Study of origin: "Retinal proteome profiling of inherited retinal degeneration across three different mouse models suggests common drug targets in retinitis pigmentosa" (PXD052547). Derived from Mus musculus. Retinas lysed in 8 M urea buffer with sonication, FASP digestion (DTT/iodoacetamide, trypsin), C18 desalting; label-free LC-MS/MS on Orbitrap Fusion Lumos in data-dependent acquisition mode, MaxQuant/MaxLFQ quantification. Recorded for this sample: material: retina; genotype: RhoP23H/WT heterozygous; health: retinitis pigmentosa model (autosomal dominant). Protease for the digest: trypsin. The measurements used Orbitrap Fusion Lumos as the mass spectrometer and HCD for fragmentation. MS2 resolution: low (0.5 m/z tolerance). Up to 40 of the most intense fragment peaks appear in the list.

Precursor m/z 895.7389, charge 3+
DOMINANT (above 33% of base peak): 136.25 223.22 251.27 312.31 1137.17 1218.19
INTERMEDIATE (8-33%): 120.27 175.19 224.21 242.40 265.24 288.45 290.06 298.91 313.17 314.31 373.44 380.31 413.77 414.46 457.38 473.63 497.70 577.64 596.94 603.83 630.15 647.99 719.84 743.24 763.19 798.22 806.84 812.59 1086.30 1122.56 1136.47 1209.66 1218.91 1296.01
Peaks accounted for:
y1 +R 175.19
y2 +H 312.31
y9 1122.56
y11(2+) +TA 647.99
y13(2+) +MV 763.19
y19(2+) 1086.30
y20(2+) +T 1136.47
y21(2+) +Y 1218.19
y21(3+) 812.59
b2 +SY 251.27
b3 +Y 414.46
b5 +TD 630.15
b6 +L 743.24
a2 223.22
imm(F) 120.27
imm(Y) 136.25
Top candidate: SYYTDLEAFAMVTAGLC[+57.0215]HDIDHR, 99%
Theoretical neutral mass: 2684.1999 Da
Matched intensity: 57%
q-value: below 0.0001
Measured neutral mass: 2684.195 Da
Residues the ladder does not order: S1-Y2, E7-A10, M11-V12, T13-A14, G15-D21